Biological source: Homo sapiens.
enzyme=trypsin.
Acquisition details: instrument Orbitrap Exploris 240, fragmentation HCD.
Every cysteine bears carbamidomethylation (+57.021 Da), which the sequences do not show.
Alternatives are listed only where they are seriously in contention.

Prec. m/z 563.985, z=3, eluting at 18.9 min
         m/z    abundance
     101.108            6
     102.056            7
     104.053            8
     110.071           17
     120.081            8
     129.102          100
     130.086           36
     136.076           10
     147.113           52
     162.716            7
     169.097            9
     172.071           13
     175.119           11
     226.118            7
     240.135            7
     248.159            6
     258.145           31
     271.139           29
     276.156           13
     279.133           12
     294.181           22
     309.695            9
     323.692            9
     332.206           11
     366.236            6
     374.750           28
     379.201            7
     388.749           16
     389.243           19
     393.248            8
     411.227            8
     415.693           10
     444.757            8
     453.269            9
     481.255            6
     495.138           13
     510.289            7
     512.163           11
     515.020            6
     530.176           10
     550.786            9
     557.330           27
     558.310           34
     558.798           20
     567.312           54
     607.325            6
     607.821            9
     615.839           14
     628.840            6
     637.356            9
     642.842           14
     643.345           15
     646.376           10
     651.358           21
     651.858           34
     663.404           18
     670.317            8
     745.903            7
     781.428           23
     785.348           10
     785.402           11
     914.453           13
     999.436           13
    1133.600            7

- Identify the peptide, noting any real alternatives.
  KAIRGHLENNPALEK
Chance of being right: 99%
Competing matches: none

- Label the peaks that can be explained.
  a1 = 101.108, imm E = 102.056, imm H = 110.071, y1-H2O = 129.102, y1-NH3 = 130.086, y1 = 147.113, internal PA = 169.097, y2-H2O = 258.145, y2 = 276.156, b6-NH3^2 = 323.692, b6^2 = 332.206, b7^2 = 388.749, y3 = 389.243, internal PALE = 411.227, b8-NH3^2 = 444.757, b8^2 = 453.269, b9^2 = 510.289, y5 = 557.330, prec-NH3^3 = 558.310, b10-NH3^2 = 558.798, b10^2 = 567.312, b11-NH3^2 = 607.325, b11-NH3^2 isotope = 607.821, b11^2 = 615.839, b12-NH3^2 = 642.842, b12-NH3^2 isotope = 643.345, b6-NH3 = 646.376, b12^2 = 651.358, b6 = 663.404, y13^2 = 745.903, y14^2 = 781.428, y7 = 785.402, y8 = 914.453, b10 = 1133.600

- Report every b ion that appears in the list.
  b6, b7, b8, b9, b10, b11 and b12.